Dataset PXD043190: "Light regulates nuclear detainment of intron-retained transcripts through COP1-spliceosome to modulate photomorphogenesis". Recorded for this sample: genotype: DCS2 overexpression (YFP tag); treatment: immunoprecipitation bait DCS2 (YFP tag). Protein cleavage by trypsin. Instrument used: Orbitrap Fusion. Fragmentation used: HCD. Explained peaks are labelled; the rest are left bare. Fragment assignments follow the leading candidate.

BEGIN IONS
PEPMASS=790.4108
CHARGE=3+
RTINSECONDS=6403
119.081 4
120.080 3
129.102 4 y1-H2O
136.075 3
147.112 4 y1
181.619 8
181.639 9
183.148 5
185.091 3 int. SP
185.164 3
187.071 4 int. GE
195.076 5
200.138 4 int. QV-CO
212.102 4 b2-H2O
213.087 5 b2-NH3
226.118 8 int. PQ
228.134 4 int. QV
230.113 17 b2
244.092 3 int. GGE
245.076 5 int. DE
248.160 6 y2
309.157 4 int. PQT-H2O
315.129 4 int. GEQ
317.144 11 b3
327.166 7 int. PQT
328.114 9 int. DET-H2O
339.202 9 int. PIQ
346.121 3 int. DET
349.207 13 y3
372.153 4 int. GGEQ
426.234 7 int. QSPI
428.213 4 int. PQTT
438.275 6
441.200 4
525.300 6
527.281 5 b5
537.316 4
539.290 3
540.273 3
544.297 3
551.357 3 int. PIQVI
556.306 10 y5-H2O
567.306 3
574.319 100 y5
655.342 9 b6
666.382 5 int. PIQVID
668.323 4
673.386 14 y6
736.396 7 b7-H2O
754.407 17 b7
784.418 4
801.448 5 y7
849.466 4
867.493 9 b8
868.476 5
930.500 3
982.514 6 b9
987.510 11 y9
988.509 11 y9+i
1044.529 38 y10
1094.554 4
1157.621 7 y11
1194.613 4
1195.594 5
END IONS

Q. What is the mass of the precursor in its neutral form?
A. The calculation (m/z − 1.00728) × 3 returns 2368.211 Da.

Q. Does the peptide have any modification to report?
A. No modification to report.

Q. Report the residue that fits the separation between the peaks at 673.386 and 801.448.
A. The step is 128.062; glutamine (Q) has residue mass 128.059 and matches it.

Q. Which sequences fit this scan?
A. TQSPIQVIDETLGGEQVPQTTK 99%

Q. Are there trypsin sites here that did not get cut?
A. No missed sites.